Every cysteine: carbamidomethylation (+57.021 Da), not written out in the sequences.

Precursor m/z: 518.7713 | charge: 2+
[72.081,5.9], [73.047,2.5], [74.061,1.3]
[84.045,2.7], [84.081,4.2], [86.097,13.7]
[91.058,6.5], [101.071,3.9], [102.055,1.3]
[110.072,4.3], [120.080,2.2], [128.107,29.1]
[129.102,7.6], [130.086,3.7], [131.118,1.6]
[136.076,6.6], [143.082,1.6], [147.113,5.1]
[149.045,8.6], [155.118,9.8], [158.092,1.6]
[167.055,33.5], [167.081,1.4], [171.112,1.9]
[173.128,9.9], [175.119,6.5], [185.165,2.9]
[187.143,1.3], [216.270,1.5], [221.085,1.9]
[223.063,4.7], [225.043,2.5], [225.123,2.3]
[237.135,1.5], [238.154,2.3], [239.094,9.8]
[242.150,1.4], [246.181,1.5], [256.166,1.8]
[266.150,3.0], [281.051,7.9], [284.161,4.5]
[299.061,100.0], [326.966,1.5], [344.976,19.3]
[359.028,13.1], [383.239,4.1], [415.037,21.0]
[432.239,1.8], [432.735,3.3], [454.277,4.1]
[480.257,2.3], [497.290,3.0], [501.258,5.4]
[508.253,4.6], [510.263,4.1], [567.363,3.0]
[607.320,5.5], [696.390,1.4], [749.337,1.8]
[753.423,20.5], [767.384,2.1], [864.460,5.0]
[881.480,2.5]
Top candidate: [Acetyl]-RACYGVLR (confidence 0.15); PTARYCIR (confidence 0.10)
Assignments (first sequence):
y1: 175.119
y6: 767.384
b6: 749.337
y1-NH3: 158.092
prec-NH3++: 510.263
Imm-V: 72.081
Imm-L/I: 86.097
Imm-Y: 136.076

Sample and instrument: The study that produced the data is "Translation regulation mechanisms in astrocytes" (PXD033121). Source species: Mus musculus. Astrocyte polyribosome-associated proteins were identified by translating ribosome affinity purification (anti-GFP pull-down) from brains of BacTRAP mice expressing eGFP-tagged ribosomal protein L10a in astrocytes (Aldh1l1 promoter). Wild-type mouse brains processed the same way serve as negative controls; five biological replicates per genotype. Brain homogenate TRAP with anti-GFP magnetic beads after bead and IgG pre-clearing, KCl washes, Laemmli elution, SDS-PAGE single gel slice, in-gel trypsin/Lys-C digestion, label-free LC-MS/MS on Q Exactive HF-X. Peptides were produced with trypsin as the protease. Fragmentation was done with HCD.